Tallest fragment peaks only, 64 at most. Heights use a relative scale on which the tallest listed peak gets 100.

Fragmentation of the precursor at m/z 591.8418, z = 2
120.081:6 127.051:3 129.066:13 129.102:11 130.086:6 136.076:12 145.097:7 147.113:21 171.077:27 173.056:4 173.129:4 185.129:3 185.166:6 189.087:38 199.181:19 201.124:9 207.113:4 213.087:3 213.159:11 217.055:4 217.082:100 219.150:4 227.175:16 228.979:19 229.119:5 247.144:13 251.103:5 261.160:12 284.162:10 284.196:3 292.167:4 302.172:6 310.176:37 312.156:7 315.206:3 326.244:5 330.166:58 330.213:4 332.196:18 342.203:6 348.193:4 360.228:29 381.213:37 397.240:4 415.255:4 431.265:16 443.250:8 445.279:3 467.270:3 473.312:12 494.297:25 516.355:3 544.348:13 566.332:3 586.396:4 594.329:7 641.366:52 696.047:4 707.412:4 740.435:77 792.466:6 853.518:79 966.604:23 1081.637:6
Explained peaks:
mz,ion
147.113,y1
310.176,y2
381.213,y3
494.297,y4
641.366,y5
740.435,y6
853.518,y7
966.604,y8
1081.637,y9
217.082,b2
330.166,b3
443.250,b4
129.102,y1-H2O
130.086,y1-NH3
292.167,y2-H2O
312.156,b3-H2O
189.087,a2
302.172,a3
415.255,a4
185.129,internal LA
185.166,internal LV-CO
199.181,internal IL-CO
201.124,internal DI-CO
213.159,internal LV
219.150,internal VF-CO
227.175,internal IL
229.119,internal DI
247.144,internal VF
261.160,internal FL
326.244,internal ILV
332.196,internal FLA
342.203,internal DIL
348.193,internal LAY
360.228,internal LVF
431.265,internal VFLA
473.312,internal ILVF
120.081,immonium F
136.076,immonium Y
Top candidate: TDILVFLAYK (0.99)
PTMs: none
Formula: C58H91N11O15
Explained intensity: 83%
Cleavages seen: 9 of 9
Neutral mass: 1181.669 Da

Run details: Sample conditions: organism: Metallosphaera javensis and Candidatus Micrarchaeota ARM-1; material: whole cells; treatment: co-culture with symbiont ARM-1. The enzyme used for digestion was trypsin. The peptide ions were fragmented by HCD; the mass spectrometer was Orbitrap Exploris 480.